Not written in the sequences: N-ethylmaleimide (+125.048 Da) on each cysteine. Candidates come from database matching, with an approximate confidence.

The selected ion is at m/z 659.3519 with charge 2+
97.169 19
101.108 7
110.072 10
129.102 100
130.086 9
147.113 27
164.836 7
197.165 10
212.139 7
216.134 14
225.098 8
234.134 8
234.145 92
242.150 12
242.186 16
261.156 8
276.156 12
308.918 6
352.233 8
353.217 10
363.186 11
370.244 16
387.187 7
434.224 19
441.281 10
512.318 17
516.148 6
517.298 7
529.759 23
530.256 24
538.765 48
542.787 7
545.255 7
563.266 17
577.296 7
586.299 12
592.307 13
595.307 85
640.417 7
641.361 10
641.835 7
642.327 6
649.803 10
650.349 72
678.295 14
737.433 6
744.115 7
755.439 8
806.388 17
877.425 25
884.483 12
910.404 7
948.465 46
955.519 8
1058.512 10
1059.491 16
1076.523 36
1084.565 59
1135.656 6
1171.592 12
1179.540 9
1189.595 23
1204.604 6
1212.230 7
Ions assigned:
  147.113 y1+ +K
  234.145 y2+ +S
  363.186 y3+ +E
  434.224 y4+ +A
  563.266 y5+ +E
  678.295 y6+ +D
  806.388 y7+ +K
  877.425 y8+ +A
  948.465 y9+ +A
  1076.523 y10+ +Q
  538.765 y10++
  1189.595 y11+ +L
  595.307 y11++
  242.186 b2+ +KL
  370.244 b3+ +Q
  441.281 b4+ +A
  512.318 b5+ +A
  640.417 b6+ +K
  755.439 b7+ +D
  884.483 b8+ +E
  955.519 b9+ +A
  1084.565 b10+ +E
  542.787 b10++
  1171.592 b11+ +S
  586.299 b11++
  129.102 y1-H2O+
  130.086 y1-NH3+
  216.134 y2-H2O+
  545.255 y5-H2O+
  1058.512 y10-H2O+
  1059.491 y10-NH3+
  529.759 y10-H2O++
  530.256 y10-NH3++
  352.233 b3-H2O+
  353.217 b3-NH3+
  737.433 b7-H2O+
  577.296 b11-H2O++
  101.108 a1+
  650.349 p-H2O++
  242.150 internal-LQ
Possible sequences: {"KLQAAKDEAESK": "near certain, 99%"}
PTMs: none
Theoretical neutral mass: 1316.6936 Da
Precursor error: -3.3 ppm
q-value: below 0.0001
Species: Drosophila melanogaster
Measured neutral mass: 1316.689 Da

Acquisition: Origin (species): Drosophila melanogaster. The sample was digested using trypsin. Measured on Q Exactive Plus (HCD).